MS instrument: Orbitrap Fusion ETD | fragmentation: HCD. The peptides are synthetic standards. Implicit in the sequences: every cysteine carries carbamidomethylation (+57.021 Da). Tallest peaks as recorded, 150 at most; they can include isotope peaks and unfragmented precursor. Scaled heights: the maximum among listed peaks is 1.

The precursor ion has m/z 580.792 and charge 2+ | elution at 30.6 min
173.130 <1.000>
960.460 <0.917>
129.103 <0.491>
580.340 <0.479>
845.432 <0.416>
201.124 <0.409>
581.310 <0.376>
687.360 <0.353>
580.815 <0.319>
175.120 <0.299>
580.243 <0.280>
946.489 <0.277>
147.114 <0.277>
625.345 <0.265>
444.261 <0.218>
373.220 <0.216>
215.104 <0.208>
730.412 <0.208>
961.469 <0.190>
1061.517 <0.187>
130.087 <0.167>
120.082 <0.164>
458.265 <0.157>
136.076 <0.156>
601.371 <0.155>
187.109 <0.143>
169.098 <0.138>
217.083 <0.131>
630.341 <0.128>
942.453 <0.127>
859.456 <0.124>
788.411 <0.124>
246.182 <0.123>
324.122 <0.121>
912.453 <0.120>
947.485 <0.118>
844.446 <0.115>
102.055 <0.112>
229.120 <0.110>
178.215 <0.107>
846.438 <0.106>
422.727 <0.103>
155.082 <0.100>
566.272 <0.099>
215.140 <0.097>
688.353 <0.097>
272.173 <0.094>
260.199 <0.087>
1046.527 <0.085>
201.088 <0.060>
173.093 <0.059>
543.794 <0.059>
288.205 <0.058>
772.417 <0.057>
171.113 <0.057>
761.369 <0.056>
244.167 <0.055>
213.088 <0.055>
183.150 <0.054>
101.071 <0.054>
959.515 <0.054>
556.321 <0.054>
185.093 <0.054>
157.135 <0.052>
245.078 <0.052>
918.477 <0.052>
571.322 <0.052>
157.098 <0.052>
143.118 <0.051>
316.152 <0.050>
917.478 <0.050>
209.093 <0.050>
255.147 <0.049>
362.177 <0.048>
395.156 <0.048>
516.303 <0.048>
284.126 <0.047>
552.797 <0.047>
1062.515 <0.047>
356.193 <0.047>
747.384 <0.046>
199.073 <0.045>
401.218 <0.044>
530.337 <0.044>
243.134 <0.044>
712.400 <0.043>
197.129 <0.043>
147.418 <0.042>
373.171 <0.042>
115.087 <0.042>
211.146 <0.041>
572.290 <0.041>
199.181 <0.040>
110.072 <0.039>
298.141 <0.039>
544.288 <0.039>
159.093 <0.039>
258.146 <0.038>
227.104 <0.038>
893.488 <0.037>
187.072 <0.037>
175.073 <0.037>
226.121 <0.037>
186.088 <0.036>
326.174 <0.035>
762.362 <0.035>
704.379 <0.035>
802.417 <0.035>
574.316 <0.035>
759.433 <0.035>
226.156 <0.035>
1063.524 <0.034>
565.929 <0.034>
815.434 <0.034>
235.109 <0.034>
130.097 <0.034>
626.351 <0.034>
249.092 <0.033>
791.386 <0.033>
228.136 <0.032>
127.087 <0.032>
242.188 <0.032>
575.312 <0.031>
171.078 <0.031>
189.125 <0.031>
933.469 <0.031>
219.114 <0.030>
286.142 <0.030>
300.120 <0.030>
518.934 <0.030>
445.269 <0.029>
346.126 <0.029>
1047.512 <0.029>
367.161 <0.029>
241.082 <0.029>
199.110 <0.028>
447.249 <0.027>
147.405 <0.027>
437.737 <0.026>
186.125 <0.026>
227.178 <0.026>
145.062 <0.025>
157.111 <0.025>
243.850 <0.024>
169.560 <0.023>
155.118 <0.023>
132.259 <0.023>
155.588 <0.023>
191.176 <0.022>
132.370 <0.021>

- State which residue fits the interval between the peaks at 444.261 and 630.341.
  Between the peaks lies a gap of 186.080, matching tryptophan (W), for which the residue mass is 186.079.

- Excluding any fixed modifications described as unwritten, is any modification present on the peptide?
  No, there is none to report.

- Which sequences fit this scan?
  SIDGTGWAPTR
P(correct): 0.98

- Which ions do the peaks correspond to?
  175.120 -> y1 | 373.220 -> y3 | 444.261 -> y4 | 630.341 -> y5 | 687.360 -> y6 | 788.411 -> y7 | 845.432 -> y8 | 960.460 -> y9 | 201.124 -> b2 | 316.152 -> b3 | 373.171 -> b4 | 157.111 -> y1-H2O | 356.193 -> y3-NH3 | 942.453 -> y9-H2O | 298.141 -> b3-H2O | 173.130 -> a2 | 286.142 -> internal IDG | 159.093 -> imm W | 445.269 -> y4 isotope | 688.353 -> y6 isotope | 846.438 -> y8 isotope | 961.469 -> y9 isotope

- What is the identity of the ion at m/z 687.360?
  The identity of the m/z 687.360 peak is y6: the last 6 residues (GWAPTR), charge 1+.

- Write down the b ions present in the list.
  b2, b3 and b4.

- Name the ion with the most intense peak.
  The ion a2 accounts for m/z 173.130: the first 2 residues (SI), charge 1+, minus CO.